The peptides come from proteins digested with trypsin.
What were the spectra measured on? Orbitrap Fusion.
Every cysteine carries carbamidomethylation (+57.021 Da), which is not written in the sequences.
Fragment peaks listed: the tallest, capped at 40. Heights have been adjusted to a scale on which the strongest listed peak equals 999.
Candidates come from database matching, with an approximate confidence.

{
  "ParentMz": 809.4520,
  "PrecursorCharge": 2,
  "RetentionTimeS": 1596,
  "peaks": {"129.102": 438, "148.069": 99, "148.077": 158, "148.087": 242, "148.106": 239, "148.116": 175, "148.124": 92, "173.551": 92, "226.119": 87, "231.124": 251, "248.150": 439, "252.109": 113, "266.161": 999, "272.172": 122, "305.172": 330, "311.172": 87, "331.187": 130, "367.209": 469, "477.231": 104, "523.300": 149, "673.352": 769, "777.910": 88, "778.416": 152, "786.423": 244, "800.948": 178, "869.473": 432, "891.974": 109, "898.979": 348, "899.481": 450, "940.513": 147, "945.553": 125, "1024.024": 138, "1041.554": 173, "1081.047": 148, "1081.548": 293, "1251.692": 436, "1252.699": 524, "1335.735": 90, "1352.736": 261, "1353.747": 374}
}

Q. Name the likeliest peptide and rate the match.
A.
#1 HKTPITAPVPVNSEK (prob. 0.99)

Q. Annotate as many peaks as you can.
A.
m/z 129.102: y1-H2O
m/z 248.150: b2-H2O
m/z 266.161: b2
m/z 311.172: internal PVN
m/z 367.209: b3
m/z 477.231: y4
m/z 673.352: y6
m/z 869.473: y8
m/z 940.513: y9
m/z 945.553: b9
m/z 1041.554: y10
m/z 1251.692: y12
m/z 1252.699: y12 isotope
m/z 1352.736: y13
m/z 1353.747: y13 isotope

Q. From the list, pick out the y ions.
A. y4, y6, y8, y9, y10, y12 and y13.

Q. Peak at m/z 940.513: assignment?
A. mz=940.513; ion=y9; description=the last 9 residues (APVPVNSEK), charge 1+

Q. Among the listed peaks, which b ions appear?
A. b2, b3 and b9.